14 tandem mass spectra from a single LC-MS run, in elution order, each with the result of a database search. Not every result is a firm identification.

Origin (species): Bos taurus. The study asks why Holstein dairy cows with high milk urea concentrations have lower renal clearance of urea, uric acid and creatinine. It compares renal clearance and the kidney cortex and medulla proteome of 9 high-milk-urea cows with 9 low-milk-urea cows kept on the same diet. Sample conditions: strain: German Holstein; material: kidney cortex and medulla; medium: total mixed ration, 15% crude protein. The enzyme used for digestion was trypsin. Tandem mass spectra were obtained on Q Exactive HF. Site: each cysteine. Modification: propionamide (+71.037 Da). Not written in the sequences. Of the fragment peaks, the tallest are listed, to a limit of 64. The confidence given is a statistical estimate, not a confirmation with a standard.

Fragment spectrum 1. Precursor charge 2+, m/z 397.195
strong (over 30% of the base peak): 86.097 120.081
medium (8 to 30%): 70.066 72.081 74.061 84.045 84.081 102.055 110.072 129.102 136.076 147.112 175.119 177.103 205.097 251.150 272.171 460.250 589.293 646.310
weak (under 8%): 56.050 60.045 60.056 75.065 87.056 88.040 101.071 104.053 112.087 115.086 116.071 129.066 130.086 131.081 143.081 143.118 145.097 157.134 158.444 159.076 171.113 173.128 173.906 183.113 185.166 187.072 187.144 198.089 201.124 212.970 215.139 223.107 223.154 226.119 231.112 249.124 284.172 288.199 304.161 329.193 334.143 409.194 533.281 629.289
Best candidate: FGEGVER 0.95
Modifications: none; Elemental formula: C34H52N10O12; Observed mass: 792.375 Da
Annotation: imm(F) = 120.081, y6 = 646.310, imm(V) = 72.081, y1 = 175.119, y4 = 460.250, b2 = 205.097, imm(E) = 102.055, imm(E-18) = 84.045, y5 = 589.293, a2 = 177.103, y2 = 304.161, imm(R-17) = 112.087, y6-17 = 629.289, b3 = 334.143

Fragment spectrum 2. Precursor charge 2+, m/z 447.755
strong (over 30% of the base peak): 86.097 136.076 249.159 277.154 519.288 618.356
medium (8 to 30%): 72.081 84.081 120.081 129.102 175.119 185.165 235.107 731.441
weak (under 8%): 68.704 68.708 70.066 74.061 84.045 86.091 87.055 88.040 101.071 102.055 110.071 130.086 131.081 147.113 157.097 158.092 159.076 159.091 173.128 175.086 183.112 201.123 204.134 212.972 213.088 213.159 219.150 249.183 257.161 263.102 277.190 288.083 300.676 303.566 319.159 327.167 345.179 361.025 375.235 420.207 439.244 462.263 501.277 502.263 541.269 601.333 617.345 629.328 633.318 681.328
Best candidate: YLVGSTVR 0.99
Modifications: none; Elemental formula: C40H67N11O12; Observed mass: 893.495 Da
Annotation: a2 = 249.159, imm(Y) = 136.076, y6 = 618.356, y5 = 519.288, imm(L/I) = 86.097, b2 = 277.154, imm(V) = 72.081, internal VG-28 = 129.102, y1 = 175.119, y7 = 731.441, internal LV-28 = 185.165, y4 = 462.263, internal TV = 201.123, y6-17 = 601.333, imm(T) = 74.061, internal LV = 213.159, internal TV-28 = 173.128, y5-18 = 501.277, y2-17 = 257.161, y6-18(2+) = 300.676, internal VG = 157.097, precursor-17(2+) = 439.244, y3 = 375.235, y1-17 = 158.092, b5-18 = 502.263, internal TV-18 = 183.112

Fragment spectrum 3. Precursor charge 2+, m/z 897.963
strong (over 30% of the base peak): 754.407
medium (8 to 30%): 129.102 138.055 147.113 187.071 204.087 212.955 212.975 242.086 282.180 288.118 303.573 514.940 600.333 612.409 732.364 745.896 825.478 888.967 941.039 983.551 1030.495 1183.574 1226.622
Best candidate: DATPLANEASPKPEQVK 0.90
Modifications: none; Elemental formula: C77H127N21O28; Observed mass: 1793.911 Da
Annotation: y14(2+) = 754.407, y11 = 1226.622, y5 = 600.333, y7 = 825.478, b3 = 288.118, y14-17(2+) = 745.896, internal PLA = 282.180, b2 = 187.071, y9 = 983.551, y1-18 = 129.102, precursor-18(2+) = 888.967, y1 = 147.113

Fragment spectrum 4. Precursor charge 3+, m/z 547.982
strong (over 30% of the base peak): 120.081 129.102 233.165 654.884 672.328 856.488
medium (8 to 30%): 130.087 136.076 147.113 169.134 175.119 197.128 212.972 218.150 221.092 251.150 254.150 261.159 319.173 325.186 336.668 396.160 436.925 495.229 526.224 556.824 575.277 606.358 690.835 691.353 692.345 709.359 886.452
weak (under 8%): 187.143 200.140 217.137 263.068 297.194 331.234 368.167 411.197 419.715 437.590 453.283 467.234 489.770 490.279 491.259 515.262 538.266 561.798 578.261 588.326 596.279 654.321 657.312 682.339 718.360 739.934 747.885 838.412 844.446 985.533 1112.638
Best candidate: YGIPVGAKPSNVQLAK 0.99
Modifications: none; Elemental formula: C75H124N20O21; Observed mass: 1640.924 Da
Annotation: y13(2+) = 654.884, y1-18 = 129.102, y8 = 856.488, y13(3+) = 436.925, y11(2+) = 556.824, imm(Y) = 136.076, b2 = 221.092, y1 = 147.113, y12(2+) = 606.358, internal PVGA = 325.186, internal PVG = 254.150, y1-17 = 130.087, y2 = 218.150, internal PVGAK = 453.283, internal AKP = 297.194, y15(2+) = 739.934, y3 = 331.234, y2-18 = 200.140, y11 = 1112.638

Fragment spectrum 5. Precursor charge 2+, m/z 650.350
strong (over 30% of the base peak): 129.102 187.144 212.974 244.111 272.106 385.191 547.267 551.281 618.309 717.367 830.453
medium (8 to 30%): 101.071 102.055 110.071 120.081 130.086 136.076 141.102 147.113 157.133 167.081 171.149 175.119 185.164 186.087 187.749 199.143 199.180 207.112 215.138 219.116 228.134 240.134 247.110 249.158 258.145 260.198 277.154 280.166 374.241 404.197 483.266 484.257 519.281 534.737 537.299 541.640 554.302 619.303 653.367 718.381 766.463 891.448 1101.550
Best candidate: VVPCLVAPM[+15.9949]AGR 0.99
Modifications: oxidation on M9; Elemental formula: C56H98N16O15S2; Observed mass: 1298.685 Da
Annotation: y10(2+) = 551.281, y6 = 618.309, internal PCL = 385.191, y5 = 547.267, y7 = 717.367, y8 = 830.453, a2 = 171.149, y10-64(2+) = 519.281, internal VPCL = 484.257, y1 = 175.119, y6-64 = 554.302, y5-64 = 483.266, y10 = 1101.550, b2 = 199.143

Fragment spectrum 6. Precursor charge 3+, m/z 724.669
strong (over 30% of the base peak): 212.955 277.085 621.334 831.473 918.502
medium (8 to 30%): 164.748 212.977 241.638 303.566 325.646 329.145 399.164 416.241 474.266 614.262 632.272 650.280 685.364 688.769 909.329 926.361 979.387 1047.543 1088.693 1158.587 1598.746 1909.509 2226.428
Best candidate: QSSM[+15.9949]TVM[+15.9949]EAQESPLFNNVK 0.90
Modifications: oxidation on M4 and oxidation on M7; Elemental formula: C90H146N24O34S2; Observed mass: 2170.985 Da
Annotation: y7 = 831.473, y8 = 918.502, y5 = 621.334, internal M[+15.9949]E = 277.085, y7(2+) = 416.241, y10-17 = 1158.587, b6-18 = 632.272, b8-17 = 909.329, y9 = 1047.543, y4 = 474.266, b6 = 650.280, b8 = 926.361, b9-18 = 979.387, internal EAQ = 329.145, internal PLFNNV = 685.364

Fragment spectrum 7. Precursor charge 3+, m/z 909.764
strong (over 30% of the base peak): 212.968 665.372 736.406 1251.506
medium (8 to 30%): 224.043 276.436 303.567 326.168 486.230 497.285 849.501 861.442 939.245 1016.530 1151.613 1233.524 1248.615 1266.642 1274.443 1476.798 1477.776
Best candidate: QSTHFSTM[+15.9949]EWPIDGGTSLAPAPPQR 0.90
Modifications: oxidation on M8; Elemental formula: C119H179N33O39S; Observed mass: 2726.270 Da
Annotation: y6 = 665.372, y7 = 736.406, b10 = 1251.506, y4 = 497.285, y13 = 1266.642, y15 = 1476.798, y12 = 1151.613, y8 = 849.501, internal PID = 326.168, y13-18 = 1248.615

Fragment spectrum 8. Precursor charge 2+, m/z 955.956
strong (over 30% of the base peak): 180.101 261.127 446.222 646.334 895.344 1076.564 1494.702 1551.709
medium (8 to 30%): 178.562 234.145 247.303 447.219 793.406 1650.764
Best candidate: IM[+15.9949]VGSTDDPSVFSLPDSK 0.90
Modifications: oxidation on M2; Elemental formula: C82H131N19O31S; Observed mass: 1909.897 Da
Annotation: y4 = 446.222, y10 = 1076.564, b2 = 261.127, y15 = 1551.709, y6 = 646.334, y14 = 1494.702, y7 = 793.406, y16 = 1650.764, y2 = 234.145

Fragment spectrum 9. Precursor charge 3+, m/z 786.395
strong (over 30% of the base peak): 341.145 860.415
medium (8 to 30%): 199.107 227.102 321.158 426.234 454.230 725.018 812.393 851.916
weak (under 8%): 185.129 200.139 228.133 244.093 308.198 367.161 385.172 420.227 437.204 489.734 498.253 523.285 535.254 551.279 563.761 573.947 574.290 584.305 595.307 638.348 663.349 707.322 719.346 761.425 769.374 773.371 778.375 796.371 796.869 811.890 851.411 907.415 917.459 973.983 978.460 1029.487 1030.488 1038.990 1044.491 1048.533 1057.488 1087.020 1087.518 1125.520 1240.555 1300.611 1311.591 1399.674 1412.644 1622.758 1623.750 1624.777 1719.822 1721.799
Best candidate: AIELNPANAVYFCNRAAAYSK 0.50
Observed mass: 2356.163 Da
Annotation: y15(2+) = 860.415, internal ELNP = 454.230, y3(2+) = 199.107, y19(3+) = 725.018, y15-18(2+) 13C = 851.916, y15-18(2+) = 851.411, y15 = 1719.822, y19(2+) 13C = 1087.518, b2 = 185.129, b5-18 = 523.285, y19(2+) = 1087.020, b6 = 638.348

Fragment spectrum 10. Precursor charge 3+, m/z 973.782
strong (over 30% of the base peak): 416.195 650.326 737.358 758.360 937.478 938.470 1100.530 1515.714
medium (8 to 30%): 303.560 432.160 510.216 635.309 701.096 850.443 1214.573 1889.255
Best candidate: TTSGYAGGLTSSYGTPGFNYSLSPGSFSR 0.90
Modifications: none; Elemental formula: C129H187N33O45; Observed mass: 2918.324 Da
Annotation: y6 = 650.326, y9 = 937.478, y7 = 737.358, y14(2+) = 758.360, y14 = 1515.714, y10 = 1100.530, y8 = 850.443, y11 = 1214.573, b5 = 510.216

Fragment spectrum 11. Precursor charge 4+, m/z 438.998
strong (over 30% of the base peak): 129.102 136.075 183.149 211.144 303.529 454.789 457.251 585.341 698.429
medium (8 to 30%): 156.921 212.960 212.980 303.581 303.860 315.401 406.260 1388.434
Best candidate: DVCTELLPLIKPQGR 0.90
Modifications: only the fixed ones; Elemental formula: C77H133N21O23S; Observed mass: 1751.963 Da
Annotation: y8(2+) = 454.789, y4 = 457.251, internal LP = 211.144, internal LP-28 = 183.149, y6 = 698.429, y8(3+) = 303.529, y5 = 585.341, y7(2+) = 406.260

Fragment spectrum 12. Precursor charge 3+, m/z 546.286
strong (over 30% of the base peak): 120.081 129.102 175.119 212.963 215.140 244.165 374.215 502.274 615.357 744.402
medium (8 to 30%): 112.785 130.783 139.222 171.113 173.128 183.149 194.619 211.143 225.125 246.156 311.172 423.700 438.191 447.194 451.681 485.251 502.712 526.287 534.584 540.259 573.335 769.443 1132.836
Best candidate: [-17.0265]-QLWLSQEPGIQAQR 0.90
Modifications: cyclisation to pyroglutamate on the N-terminus; Elemental formula: C73H113N21O22; Observed mass: 1635.836 Da
Annotation: y4 = 502.274, y3 = 374.215, y1 = 175.119, y5 = 615.357, y7 = 769.443, y4-17 = 485.251, b2 = 225.125

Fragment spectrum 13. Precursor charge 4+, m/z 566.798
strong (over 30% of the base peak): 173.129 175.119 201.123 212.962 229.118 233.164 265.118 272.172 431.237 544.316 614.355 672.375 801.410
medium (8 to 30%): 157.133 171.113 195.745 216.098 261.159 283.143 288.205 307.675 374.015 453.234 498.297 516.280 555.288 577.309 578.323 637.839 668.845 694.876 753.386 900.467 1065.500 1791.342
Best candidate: TVYTFVGRPEDVVEGALNAAR 0.90
Modifications: none; Elemental formula: C100H158N28O32; Observed mass: 2263.163 Da
Annotation: a2 = 173.129, y4 = 431.237, y7 = 672.375, b2 = 201.123, y5 = 544.316, y8 = 801.410, y1 = 175.119, internal VE = 229.118, internal YT = 265.118, y17(2+) = 900.467

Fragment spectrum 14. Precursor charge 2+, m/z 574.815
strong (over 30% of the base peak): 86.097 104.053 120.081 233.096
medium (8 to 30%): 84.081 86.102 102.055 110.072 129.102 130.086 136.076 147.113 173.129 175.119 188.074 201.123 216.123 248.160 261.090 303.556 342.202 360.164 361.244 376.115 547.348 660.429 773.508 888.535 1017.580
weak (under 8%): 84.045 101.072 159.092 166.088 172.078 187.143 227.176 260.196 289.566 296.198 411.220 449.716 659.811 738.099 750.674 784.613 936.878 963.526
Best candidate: MEDILSVLTK 0.99
Modifications: none; Elemental formula: C50H89N11O17S; Observed mass: 1147.615 Da
Annotation: imm(L/I) = 86.097, imm(M) = 104.053, a2 = 233.096, b3 = 376.115, y8 = 888.535, b2 = 261.090, y1 = 147.113, y6 = 660.429, internal LS = 201.123, internal LS-28 = 173.129, y3 = 361.244, imm(K-17) = 84.081, y1-18 = 129.102, y2 = 248.160, y5 = 547.348, imm(E) = 102.055, y7 = 773.508, y9 = 1017.580, y1-17 = 130.086, internal DIL = 342.202, imm(E-18) = 84.045, internal IL = 227.176